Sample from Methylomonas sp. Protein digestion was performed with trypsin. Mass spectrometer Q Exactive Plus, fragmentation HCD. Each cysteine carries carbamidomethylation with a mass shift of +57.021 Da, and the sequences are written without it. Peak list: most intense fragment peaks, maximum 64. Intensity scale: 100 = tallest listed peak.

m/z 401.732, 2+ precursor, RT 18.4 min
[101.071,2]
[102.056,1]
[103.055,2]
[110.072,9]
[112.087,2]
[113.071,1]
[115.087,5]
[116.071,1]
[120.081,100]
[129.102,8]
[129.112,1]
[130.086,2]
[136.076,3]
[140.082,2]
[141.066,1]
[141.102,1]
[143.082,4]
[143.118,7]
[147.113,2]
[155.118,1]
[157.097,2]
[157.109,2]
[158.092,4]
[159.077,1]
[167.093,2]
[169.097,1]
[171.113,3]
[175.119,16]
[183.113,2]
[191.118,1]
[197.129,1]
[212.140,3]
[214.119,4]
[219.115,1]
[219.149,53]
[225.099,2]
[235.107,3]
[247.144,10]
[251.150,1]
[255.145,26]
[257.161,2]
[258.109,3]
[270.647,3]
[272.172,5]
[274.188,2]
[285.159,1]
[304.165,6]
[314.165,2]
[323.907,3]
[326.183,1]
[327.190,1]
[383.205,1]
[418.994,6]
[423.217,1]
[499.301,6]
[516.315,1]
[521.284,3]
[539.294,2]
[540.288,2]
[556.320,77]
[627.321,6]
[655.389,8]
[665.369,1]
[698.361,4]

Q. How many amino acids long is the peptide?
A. It has 8 residues.

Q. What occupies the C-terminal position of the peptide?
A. Arginine (R)

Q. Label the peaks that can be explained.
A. {"175.12": "y1", "272.17": "y2", "499.30": "y5", "556.32": "y6", "655.39": "y7", "247.14": "b2", "304.17": "b3", "157.11": "y1-H2O", "158.09": "y1-NH3", "255.15": "y2-NH3", "326.18": "y3-NH3", "383.21": "y4-NH3", "539.29": "y6-NH3", "219.15": "a2", "129.10": "int. VG-CO", "141.10": "int. AP-CO", "157.10": "int. VG", "169.10": "int. AP", "214.12": "int. GVG", "112.09": "Imm-R-NH3", "120.08": "Imm-F", "129.11": "Imm-R"}

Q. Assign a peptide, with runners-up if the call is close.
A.
1. FVGVGAPR (confident)

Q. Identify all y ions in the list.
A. y1, y2, y5, y6 and y7.

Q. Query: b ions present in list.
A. b2 and b3.